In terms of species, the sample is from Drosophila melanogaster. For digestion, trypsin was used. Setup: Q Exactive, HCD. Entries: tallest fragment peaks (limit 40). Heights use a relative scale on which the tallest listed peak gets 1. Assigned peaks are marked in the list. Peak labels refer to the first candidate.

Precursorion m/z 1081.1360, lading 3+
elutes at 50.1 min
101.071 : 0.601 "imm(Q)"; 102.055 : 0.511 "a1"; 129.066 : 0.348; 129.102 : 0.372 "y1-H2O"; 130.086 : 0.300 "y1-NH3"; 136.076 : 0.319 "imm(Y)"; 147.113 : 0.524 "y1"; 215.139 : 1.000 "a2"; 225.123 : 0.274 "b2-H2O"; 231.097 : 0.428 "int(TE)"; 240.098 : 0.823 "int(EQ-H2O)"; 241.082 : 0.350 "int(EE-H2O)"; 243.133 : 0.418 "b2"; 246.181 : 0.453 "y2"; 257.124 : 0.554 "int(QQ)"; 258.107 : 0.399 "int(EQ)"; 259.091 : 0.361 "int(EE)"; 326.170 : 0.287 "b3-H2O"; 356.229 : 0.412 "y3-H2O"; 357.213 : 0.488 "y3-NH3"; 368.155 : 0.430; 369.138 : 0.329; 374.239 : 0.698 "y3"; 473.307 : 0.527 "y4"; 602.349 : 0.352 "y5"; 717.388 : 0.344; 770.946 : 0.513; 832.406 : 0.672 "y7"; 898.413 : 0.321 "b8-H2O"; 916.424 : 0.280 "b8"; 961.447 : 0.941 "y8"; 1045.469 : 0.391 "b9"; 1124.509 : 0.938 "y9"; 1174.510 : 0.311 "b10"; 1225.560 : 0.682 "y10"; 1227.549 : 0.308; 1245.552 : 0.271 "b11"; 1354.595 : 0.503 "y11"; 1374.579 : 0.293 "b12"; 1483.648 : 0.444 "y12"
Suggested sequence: ELTEEDKAEEAEQQQEETYEDDEVQVK
Probability: 0.99
Could also be: none in contention
Modifications: none
Formula: C133H205N33O61
Calculated monoisotopic mass: 3240.3954 Da
Precursor error: -2.8 ppm
Matched intensity: 88%
Bond coverage: 17 of 26
Protein match: Nucleolar protein 12 (vito, Q8SWS7)
Protein positions: 73-99
Protein's organism: Drosophila melanogaster
Observed mass: 3240.386 Da
Order not shown by the fragments: E1-L2, T3-A8